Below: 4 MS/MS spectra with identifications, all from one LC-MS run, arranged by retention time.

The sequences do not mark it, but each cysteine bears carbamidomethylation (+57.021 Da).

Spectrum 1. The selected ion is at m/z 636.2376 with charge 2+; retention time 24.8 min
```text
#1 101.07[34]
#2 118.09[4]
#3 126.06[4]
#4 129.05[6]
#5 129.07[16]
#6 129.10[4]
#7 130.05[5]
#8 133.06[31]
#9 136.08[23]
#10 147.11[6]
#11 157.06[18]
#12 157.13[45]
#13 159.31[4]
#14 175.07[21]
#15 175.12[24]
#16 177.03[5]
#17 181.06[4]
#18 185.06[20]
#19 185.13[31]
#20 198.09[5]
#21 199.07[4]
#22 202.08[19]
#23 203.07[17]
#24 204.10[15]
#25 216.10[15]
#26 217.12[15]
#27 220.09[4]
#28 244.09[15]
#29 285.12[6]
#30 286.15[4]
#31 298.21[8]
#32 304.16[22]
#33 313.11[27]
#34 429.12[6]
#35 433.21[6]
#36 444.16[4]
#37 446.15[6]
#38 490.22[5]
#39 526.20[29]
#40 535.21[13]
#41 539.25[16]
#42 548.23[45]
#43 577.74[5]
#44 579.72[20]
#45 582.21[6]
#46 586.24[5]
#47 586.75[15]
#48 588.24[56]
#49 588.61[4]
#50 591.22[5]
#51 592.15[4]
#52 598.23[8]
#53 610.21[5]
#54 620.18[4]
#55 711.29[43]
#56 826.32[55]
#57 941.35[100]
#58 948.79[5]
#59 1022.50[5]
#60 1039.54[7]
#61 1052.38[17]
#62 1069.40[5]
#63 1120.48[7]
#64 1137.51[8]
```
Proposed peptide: N(+0.98)SQDDYDEER (firm, 99%)
Molecular formula: C49H70N14O26 | Bonds covered: 8 of 9
Peaks accounted for:
101.07: imm. Q
136.08: imm. Y
175.07: a(2)
175.12: y(1)
185.06: b(2)-H2O
198.09: int. SQ-H2O
203.07: b(2)
216.10: int. SQ
244.09: int. QD
286.15: y(2)-H2O
304.16: y(2)
313.11: b(3)-H2O
429.12: b(4)-NH3
433.21: y(3)
446.15: b(4)
526.20: y(8)-H2O^2
535.21: y(8)^2
548.23: y(4)
711.29: y(5)
826.32: y(6)
941.35: y(7)
1052.38: y(8)-NH3
1069.40: y(8)

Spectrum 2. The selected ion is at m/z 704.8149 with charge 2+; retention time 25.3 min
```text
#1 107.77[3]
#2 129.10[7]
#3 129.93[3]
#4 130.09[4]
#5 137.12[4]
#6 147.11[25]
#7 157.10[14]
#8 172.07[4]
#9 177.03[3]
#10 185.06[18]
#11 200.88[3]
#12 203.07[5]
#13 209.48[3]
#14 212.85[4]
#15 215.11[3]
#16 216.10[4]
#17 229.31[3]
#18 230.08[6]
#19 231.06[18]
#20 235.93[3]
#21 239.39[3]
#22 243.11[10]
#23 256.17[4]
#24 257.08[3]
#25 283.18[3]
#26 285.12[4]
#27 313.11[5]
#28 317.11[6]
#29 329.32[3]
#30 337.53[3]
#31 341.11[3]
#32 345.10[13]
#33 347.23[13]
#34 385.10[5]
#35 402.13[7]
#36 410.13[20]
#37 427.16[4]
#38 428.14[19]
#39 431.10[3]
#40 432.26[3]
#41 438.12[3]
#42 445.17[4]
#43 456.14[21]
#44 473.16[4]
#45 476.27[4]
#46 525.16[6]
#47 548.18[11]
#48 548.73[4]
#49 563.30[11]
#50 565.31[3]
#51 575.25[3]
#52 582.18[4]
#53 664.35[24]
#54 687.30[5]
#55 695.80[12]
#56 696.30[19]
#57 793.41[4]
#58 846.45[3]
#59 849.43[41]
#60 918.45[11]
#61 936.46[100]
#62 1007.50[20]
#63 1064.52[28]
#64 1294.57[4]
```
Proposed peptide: NDN(+0.98)GASGQTSESIK (good, 85%); alternatively N(+0.98)DNGASGQTSESIK (speculative, 15%)
Molecular formula: C54H89N17O27 | Bonds covered: 11 of 13
Peaks accounted for, assuming the first:
129.10: y(1)-H2O
130.09: y(1)-NH3
147.11: y(1)
203.07: int. DN(+0.98)-CO
216.10: int. GAS
230.08: b(2)
231.06: int. DN(+0.98)
317.11: a(3)
345.10: b(3)
347.23: y(3)
385.10: b(4)-NH3
402.13: b(4)
445.17: a(5)
456.14: b(5)-NH3
473.16: b(5)
476.27: y(4)
563.30: y(5)
664.35: y(6)
695.80: p-H2O^2
696.30: p-NH3^2
849.43: y(8)
918.45: y(9)-H2O
936.46: y(9)
1007.50: y(10)
1064.52: y(11)
1294.57: y(13)

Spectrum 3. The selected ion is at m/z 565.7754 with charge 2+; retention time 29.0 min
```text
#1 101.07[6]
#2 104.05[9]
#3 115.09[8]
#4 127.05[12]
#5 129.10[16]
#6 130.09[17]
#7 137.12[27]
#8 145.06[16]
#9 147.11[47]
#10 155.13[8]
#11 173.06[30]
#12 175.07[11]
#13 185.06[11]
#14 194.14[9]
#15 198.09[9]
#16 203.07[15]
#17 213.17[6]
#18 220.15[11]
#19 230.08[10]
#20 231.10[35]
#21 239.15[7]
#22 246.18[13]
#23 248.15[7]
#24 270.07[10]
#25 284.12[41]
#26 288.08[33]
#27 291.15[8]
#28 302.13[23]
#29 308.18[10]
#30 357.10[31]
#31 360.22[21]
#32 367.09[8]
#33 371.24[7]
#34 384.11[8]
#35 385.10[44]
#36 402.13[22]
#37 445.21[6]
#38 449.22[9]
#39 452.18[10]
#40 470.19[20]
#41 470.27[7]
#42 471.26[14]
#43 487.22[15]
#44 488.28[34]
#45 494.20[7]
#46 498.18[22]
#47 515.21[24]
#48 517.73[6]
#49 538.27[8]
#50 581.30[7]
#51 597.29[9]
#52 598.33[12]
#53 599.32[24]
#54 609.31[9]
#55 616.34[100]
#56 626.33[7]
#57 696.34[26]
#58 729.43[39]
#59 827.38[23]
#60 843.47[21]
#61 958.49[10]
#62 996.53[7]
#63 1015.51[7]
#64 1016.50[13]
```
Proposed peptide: N(+0.98)GDNIQQNVK (firm, 99%)
Molecular formula: C45H75N15O19 | Bonds covered: 9 of 9
Peaks accounted for:
101.07: imm. Q
129.10: y(1)-H2O
130.09: y(1)-NH3
145.06: a(2)
147.11: y(1)
173.06: b(2)
230.08: int. DN
246.18: y(2)
270.07: b(3)-H2O
288.08: b(3)
360.22: y(3)
384.11: b(4)-H2O
385.10: b(4)-NH3
402.13: b(4)
470.27: y(4)-H2O
471.26: y(4)-NH3
487.22: a(5)
488.28: y(4)
498.18: b(5)-NH3
515.21: b(5)
599.32: y(5)-NH3
616.34: y(5)
729.43: y(6)
843.47: y(7)
958.49: y(8)
1015.51: y(9)

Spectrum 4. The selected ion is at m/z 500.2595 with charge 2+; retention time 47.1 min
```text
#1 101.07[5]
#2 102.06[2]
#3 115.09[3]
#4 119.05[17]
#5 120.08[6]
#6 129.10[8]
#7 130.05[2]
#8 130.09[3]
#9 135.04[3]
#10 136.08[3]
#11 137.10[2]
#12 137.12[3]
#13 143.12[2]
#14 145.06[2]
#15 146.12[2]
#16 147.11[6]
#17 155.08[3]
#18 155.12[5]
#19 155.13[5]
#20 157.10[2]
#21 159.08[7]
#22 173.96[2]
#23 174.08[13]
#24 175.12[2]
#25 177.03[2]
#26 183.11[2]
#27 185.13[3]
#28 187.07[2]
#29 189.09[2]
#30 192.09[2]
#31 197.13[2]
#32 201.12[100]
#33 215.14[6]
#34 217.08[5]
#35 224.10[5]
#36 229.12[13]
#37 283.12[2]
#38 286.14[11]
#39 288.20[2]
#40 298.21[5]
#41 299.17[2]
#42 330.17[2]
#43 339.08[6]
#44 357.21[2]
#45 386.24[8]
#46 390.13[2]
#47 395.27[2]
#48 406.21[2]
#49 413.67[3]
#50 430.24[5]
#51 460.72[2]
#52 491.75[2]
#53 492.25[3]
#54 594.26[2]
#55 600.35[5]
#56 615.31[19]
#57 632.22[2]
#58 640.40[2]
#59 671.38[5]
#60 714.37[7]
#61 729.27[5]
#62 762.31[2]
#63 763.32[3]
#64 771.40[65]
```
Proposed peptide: N(+0.98)IGVDNPAAK (firm, 99%)
Molecular formula: C42H70N12O16 | Bonds covered: 5 of 9
Peaks accounted for:
129.10: y(1)-H2O
130.09: y(1)-NH3
147.11: y(1)
157.10: int. GV
201.12: a(2)
229.12: b(2)
286.14: b(3)
386.24: y(4)
615.31: y(6)
714.37: y(7)
771.40: y(8)

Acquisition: Species of origin: Homo sapiens. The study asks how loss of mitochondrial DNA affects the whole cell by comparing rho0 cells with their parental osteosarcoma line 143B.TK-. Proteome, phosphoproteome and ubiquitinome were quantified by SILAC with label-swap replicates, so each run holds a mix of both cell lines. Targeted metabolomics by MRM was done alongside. Protease used: trypsin. The experiment used HCD for fragmentation.